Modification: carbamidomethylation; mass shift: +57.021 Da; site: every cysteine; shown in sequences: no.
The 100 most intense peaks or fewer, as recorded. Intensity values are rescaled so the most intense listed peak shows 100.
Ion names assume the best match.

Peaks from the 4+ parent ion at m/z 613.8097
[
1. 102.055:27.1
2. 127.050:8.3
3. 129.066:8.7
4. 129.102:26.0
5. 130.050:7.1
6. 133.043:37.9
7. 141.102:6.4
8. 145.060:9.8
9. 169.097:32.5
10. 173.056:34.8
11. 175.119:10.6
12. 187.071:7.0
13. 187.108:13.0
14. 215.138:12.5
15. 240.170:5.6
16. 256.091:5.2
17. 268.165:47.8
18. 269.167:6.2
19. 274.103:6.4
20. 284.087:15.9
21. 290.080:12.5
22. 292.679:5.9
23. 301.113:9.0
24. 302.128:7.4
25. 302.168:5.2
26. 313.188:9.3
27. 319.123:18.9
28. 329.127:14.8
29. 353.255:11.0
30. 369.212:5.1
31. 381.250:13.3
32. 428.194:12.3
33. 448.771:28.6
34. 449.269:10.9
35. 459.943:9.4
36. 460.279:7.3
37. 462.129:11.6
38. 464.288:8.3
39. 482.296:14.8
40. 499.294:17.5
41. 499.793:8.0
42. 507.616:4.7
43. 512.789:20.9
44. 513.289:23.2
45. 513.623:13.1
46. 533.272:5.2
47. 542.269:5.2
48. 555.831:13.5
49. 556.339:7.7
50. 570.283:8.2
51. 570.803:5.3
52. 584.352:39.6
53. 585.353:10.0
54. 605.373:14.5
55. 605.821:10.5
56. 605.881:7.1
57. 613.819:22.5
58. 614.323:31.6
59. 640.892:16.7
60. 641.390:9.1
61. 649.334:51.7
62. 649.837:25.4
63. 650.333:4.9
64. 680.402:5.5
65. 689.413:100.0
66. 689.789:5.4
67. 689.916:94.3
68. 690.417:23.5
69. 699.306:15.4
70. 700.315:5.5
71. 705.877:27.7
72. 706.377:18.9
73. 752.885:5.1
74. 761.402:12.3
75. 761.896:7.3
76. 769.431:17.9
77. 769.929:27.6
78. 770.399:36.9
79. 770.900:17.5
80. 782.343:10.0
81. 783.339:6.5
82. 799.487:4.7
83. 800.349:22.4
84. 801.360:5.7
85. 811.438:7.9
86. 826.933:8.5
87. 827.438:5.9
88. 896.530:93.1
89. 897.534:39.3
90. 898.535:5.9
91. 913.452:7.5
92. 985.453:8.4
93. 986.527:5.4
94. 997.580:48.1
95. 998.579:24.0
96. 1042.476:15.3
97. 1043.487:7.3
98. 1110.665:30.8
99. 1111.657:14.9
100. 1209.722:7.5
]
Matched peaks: no ion series assigned
ID: no reliable match

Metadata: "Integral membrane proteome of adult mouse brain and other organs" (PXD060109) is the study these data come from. The analysed material came from Mus musculus. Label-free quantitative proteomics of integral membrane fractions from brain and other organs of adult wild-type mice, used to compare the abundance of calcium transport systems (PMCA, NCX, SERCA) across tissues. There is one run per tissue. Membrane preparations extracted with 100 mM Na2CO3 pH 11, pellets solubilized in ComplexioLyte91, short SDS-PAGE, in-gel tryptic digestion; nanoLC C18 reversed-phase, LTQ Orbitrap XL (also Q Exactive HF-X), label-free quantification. Conditions of this sample: genotype: wild type; material: forebrain; extract: integral membrane fraction (carbonate-extracted); time: adult. Digestion enzyme: trypsin.